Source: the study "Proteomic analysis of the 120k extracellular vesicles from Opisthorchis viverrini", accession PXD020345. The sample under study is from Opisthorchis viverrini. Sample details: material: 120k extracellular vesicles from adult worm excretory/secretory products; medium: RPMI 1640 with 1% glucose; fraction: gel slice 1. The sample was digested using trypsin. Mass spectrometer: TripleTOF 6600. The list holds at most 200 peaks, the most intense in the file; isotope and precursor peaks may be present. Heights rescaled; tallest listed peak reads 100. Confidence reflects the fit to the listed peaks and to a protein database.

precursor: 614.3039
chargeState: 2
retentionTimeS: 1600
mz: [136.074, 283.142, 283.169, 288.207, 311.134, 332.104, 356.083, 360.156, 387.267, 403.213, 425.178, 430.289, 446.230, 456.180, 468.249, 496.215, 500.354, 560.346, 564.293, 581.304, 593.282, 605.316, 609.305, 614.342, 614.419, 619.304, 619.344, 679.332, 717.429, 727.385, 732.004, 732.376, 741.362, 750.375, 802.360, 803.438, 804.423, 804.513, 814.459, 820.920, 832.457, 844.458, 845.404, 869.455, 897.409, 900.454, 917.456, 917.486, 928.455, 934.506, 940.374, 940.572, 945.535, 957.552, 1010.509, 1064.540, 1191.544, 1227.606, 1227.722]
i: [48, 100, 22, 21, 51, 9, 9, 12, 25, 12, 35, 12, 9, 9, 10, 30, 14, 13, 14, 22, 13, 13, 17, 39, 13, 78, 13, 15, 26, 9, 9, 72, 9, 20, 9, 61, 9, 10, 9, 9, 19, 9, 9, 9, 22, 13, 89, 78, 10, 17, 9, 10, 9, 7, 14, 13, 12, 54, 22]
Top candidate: YFNALSEDLR
Confidence: high
Next best: none in contention
Theoretical neutral mass: 1226.5932 Da | Precursor error: +0.1 ppm | Intensity explained: 48% | Bond coverage: 6 of 9 | Source protein: SSD domain-containing protein (T265_09470, A0A074Z5P5) | Neutral mass: 1226.593 Da
Fragment assignments:
imm. Y 136.074
a2 283.142
y2 288.207
b2 311.134
b3 425.178
b4 496.215
a5 581.304
b5 609.305
y5 619.304
y6 732.376
y7 803.438
y8-NH3 900.454
y8 917.456
y9 1064.540